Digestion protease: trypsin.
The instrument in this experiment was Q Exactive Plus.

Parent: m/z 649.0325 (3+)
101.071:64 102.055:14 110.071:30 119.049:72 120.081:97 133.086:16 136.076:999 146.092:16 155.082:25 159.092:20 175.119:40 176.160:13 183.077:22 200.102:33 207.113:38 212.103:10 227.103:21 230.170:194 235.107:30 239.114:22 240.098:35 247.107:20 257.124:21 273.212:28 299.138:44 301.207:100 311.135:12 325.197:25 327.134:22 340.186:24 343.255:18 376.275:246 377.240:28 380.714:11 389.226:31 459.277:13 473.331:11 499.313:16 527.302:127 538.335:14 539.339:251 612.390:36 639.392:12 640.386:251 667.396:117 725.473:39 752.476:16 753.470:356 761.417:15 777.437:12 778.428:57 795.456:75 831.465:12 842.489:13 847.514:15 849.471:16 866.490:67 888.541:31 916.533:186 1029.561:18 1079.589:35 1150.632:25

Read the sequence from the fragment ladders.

Precursor m/z 649.0325, charge 3+, neutral mass 1944.076 Da.

y series, read from the C-terminus, beginning at water plus a proton (19.018):
y1 376.275: +357.257 = K(+229.16)
y2 539.339: +163.064 = Y
y3 667.396: +128.057 = Q
y4 795.456: +128.060 = Q
y5 866.490: +71.034 = A
y6 1029.561: +163.071 = Y
The gap from the last y ion to the whole peptide (MH+) is 915.52, which corresponds to an open gap

Series: b; read from: N-terminus; start: a proton (1.007):
b1 301.207: +300.200 = A with the terminal +229.16
b3 527.302: +226.095 = possibly E + P (order not shown)
b4 640.386: +113.084 = L/I
b5 753.470: +113.084 = L/I
b6 916.533: +163.063 = Y
b7 1079.589: +163.056 = Y
b8 1150.632: +71.043 = A

The steps fix (tmt)-A{226.095}LLYYAQQYK(tmt), where a mass stands for residues that they leave open. Mass does not tell L from I, so L stands for either.

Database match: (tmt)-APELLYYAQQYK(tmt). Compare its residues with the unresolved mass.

226.095 = PE (calculated 226.095)
Its calculated mass is 1944.076 Da, and the precursor gives 1944.076.

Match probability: 99%
Fragment ions: 101.07 [imm Q]; 102.06 [imm E]; 136.08 [imm Y]; 200.10 [internal AQ]; 207.11 [internal YA-CO]; 227.10 [internal PE]; 230.17 [whole tag]; 235.11 [internal YA]; 257.12 [internal QQ]; 273.21 [a1]; 299.14 [internal YY-CO]; 301.21 [b1]; 327.13 [internal YY]; 340.19 [internal PEL]; 376.28 [y1]; 527.30 [b3]; 539.34 [y2]; 612.39 [a4]; 640.39 [b4]; 667.40 [y3]; 725.47 [a5]; 753.47 [b5]; 778.43 [y4-NH3]; 795.46 [y4]; 849.47 [y5-NH3]; 866.49 [y5]; 888.54 [a6]; 916.53 [b6]; 1029.56 [y6]; 1079.59 [b7]; 1150.63 [b8]